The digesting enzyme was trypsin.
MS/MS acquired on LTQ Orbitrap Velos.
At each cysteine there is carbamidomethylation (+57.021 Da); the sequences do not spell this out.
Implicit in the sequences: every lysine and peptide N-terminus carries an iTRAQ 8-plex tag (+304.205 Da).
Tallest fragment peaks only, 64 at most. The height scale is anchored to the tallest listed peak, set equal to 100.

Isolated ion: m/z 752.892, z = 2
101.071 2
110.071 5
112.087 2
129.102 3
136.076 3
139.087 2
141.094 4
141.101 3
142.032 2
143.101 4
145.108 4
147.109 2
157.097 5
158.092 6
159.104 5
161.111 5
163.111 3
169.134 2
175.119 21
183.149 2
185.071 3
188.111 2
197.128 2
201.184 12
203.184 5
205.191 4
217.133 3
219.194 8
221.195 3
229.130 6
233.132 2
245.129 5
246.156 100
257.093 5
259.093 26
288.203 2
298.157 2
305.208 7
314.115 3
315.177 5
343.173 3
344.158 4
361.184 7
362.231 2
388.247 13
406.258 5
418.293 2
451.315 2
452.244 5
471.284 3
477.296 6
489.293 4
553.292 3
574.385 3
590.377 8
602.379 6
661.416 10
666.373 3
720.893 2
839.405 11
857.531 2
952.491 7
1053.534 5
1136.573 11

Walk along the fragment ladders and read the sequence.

With a charge of 2+, the precursor at m/z 752.892 amounts to 1503.769 Da as a neutral molecule.

y ladder as read from the C-terminus, with water plus a proton (19.018) as the base:
y1 175.119: +156.101 = R
y2 246.156: +71.037 = A
y3 361.184: +115.028 = possibly D
y(n) 839.405: +478.221 = residues left unassigned
y(n) 952.491: +113.086 = L/I
y(n) 1053.534: +101.043 = T
What is left from the last y ion to MH+: 451.24 = M(+15.99) with the terminal +304.21

b series, N-terminal residue first, counted from a proton (1.007):
b1 452.244: +451.237 = M(+15.99) with the terminal +304.21
b2 553.292: +101.048 = T
b3 666.373: +113.081 = L/I

What the steps support is M(+15.99)TL(478.221 Da)(115.028 Da)AR; they leave the rest open. Each L may be isoleucine.

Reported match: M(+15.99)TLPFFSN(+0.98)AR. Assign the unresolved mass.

478.221 Da is PFFS, whose residues add up to 478.222.
115.028 Da is N(+0.98), whose residues add up to 115.027.
Calculated mass 1503.770 Da; observed 1503.769 Da.

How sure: firm, 99%
Annotation:
m/z 246.156: y2
m/z 175.119: y1
m/z 839.405: y7
m/z 361.184: y3
m/z 952.491: y8
m/z 602.379: b3-CH4SO
m/z 158.092: y1-NH3
m/z 229.130: y2-NH3
m/z 1053.534: y9
m/z 452.244: b1
m/z 245.129: int PF
m/z 344.158: y3-NH3
m/z 343.173: y3-H2O
m/z 217.133: int PF-CO
m/z 553.292: b2
m/z 666.373: b3
m/z 112.087: R-NH3 immonium
m/z 720.893: precursor-CH4SO^2